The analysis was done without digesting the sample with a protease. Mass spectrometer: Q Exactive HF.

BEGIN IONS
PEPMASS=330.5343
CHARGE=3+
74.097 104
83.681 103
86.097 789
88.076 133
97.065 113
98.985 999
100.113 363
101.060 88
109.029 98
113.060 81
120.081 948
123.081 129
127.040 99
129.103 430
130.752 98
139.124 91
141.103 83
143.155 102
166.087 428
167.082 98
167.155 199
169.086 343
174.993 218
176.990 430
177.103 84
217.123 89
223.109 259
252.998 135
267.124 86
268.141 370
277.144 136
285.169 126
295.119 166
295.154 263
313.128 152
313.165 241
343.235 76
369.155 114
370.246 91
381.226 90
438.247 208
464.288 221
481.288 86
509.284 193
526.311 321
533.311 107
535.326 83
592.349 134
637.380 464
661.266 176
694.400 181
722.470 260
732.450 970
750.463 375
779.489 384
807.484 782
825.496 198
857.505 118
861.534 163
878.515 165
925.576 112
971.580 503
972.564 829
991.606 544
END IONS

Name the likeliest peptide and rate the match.
QRLGAKLGF (very strong)

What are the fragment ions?
imm. F 120.081, imm. L/I 86.097, b8-NH3 807.484, b6-NH3 637.380, y1 166.087, b7-NH3 750.463, b2-NH3 268.141, b5 526.311, y2 223.109, y4 464.288, b4-NH3 438.247, b5-NH3 509.284, y8 861.534, y6 592.349, b2 285.169, internal-LGAK 370.246, b3-NH3 381.226, y5 535.326

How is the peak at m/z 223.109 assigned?
At m/z 223.109 the ion is y2, which denotes the last 2 residues (GF), charge 1+.

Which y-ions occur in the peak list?
y1, y2, y4, y5, y6 and y8.

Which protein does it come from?
V-type proton ATPase 116 kDa subunit a 2 (ATP6V0A2, Q9Y487), residues 167 to 175.